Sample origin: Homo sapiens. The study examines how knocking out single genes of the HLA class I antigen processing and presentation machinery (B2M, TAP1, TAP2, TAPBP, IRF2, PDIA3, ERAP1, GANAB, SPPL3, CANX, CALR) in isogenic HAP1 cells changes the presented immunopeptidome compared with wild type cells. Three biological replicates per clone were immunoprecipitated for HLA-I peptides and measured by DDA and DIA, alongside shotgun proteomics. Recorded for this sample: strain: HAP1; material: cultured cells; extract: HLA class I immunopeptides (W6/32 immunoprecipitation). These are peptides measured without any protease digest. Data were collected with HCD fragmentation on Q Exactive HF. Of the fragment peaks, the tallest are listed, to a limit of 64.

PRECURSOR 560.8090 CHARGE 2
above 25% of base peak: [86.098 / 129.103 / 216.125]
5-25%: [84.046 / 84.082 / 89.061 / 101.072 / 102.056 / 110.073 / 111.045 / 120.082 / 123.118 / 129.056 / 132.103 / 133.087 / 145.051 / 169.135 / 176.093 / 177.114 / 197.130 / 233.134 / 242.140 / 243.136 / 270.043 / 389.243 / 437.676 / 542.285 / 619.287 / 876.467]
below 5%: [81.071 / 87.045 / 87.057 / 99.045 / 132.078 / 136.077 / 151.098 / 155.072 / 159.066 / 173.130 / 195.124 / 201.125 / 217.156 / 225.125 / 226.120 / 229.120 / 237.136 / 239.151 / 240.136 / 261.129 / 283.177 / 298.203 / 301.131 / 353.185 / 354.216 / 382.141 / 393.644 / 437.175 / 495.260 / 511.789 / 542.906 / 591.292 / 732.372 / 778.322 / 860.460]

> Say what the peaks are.
y1: 132.10
y3: 389.24
b2: 225.13
b3: 353.19
b5: 619.29
b6: 732.37
b7: 860.46
b8(2+): 495.26
y2-H2O: 243.14
a1: 84.05
a2: 197.13
a5: 591.29
imm. K-NH3: 84.08
imm. L/I: 86.10
imm. Q: 101.07
imm. E: 102.06
imm. H: 110.07

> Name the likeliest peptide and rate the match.
[-17.0265]-QLQEHIKEL (almost certain)

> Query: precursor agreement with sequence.
Theory gives m/z 560.8035; the error is then +9.8 ppm.

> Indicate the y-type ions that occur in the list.
y1 and y3.